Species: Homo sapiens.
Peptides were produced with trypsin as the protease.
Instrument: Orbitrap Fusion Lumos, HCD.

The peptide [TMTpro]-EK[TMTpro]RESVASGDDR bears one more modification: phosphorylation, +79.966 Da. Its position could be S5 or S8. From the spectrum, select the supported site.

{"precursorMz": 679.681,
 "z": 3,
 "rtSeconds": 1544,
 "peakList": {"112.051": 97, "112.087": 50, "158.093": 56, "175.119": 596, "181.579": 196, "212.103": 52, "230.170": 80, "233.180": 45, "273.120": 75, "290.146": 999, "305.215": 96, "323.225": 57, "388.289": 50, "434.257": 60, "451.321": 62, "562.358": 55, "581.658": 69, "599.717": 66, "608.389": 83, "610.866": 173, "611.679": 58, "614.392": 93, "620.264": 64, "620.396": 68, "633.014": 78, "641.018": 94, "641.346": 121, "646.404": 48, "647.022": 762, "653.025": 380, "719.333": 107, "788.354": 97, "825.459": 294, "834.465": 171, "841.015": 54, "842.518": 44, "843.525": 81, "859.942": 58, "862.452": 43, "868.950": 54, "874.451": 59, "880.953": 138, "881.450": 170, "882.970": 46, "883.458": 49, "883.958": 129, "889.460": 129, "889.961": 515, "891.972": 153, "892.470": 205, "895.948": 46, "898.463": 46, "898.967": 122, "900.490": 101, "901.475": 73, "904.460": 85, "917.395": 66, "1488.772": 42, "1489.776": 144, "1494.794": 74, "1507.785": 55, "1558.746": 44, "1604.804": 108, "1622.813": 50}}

A fit to y6 at 620.264 and y7 at 719.333 is obtained with S5 and not with S8. The residue carrying it is S5: [TMTpro]-EK[TMTpro]RES[Phospho]VASGDDR.

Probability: 99%
Interpreted peaks: 112.087 Imm-R-NH3; 158.093 y1-NH3; 175.119 y1; 273.120 y2-NH3; 290.146 y2; 305.215 tag ion; 434.257 b1; 610.866 b5-H3PO4^2; 620.264 y6; 647.022 parent-H3PO4^3; 719.333 y7; 788.354 y8-H3PO4; 825.459 b10-H3PO4^2; 874.451 b10^2; 882.970 b11-H3PO4^2; 917.395 y9-H3PO4